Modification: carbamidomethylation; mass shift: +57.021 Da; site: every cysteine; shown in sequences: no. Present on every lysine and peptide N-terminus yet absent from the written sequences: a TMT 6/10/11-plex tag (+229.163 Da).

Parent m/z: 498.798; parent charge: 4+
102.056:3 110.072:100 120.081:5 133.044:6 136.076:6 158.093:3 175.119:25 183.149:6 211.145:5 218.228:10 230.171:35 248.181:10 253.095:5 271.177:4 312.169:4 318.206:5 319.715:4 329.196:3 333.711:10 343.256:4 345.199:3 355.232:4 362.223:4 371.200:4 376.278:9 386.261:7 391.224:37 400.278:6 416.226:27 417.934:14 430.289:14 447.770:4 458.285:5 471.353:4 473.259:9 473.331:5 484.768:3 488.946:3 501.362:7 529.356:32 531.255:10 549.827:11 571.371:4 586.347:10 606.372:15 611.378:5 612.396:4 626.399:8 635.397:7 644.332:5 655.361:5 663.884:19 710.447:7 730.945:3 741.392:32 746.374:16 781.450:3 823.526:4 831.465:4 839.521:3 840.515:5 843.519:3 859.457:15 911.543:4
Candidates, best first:
1. LSVHDLKPLDSPGR (confidence 99%)
Mods: only the fixed ones
Elemental formula: C83[13C]8H152N22[15N]2O25
Share of listed intensity explained: 68%
Bonds covered: 12 of 13
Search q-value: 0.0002
Peak annotations: 175.119 is y1 | 329.196 is y3 | 416.226 is y4 | 531.255 is y5 | 644.332 is y6 | 741.392 is y7 | 371.200 is y7 2+ | 549.827 is y8 2+ | 606.372 is y9 2+ | 663.884 is y10 2+ | 343.256 is b1 | 430.289 is b2 | 529.356 is b3 | 333.711 is b4 2+ | 781.450 is b5 | 391.224 is b5 2+ | 447.770 is b6 2+ | 626.399 is b7 2+ | 417.934 is b7 3+ | 158.093 is y1-NH3 | 312.169 is y3-NH3 | 501.362 is a3 | 183.149 is internal-PL-CO | 211.145 is internal-PL | 253.095 is internal-HD | 471.353 is internal-LK | 110.072 is H immonium | 230.171 is tag ion

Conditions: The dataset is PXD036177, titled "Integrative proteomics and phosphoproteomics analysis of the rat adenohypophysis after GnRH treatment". The sample comes from Rattus norvegicus. Enzyme used for proteolysis: trypsin. Run on Q Exactive HF, fragmented with HCD.